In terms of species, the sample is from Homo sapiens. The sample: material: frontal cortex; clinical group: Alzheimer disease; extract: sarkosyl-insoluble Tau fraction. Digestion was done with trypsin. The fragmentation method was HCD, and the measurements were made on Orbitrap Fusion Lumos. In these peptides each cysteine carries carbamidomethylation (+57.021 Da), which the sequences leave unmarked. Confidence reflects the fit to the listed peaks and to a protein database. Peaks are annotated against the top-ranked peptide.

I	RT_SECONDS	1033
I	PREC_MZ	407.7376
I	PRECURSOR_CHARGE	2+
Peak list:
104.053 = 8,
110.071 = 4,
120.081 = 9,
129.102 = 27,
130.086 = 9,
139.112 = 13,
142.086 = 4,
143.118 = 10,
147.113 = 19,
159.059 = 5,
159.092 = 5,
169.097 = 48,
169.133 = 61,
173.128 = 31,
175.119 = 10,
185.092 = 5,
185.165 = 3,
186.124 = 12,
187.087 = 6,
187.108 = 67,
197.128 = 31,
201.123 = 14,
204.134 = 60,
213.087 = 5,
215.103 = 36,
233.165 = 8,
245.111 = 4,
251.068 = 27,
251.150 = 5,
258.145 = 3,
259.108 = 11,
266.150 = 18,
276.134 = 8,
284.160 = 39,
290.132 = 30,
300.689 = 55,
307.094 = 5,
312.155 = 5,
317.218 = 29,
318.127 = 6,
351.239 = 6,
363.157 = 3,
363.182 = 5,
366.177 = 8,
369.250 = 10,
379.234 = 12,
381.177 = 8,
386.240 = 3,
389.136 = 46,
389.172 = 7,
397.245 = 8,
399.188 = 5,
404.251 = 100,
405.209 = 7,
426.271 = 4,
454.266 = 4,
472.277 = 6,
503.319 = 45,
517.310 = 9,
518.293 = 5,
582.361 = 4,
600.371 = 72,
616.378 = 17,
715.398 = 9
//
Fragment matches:
147.11	y1+
204.13	y2+
317.22	y3+
404.25	y4+
503.32	y5+
600.37	y6+
300.69	y6++
715.40	y7+
215.10	b2+
312.16	b3+
129.10	y1-H2O+
130.09	y1-NH3+
186.12	y2-H2O+
386.24	y4-H2O+
582.36	y6-H2O+
187.11	a2+
284.16	a3+
169.13	int PV-CO
173.13	int SL-CO
185.09	int DP-CO
197.13	int PV
201.12	int SL
213.09	int DP
258.15	int SLG
397.25	int PVSL
399.19	int DPVS
454.27	int PVSLG
Sequences that fit:
1. VDPVSLGK [99%]
Modifications: none; Formula: C36H63N9O12; Calculated mass: 813.4596 Da; Error: +1.3 ppm; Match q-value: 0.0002; Taxon: Homo sapiens; Observed mass: 813.461 Da; Order not fixed by the main ion series: none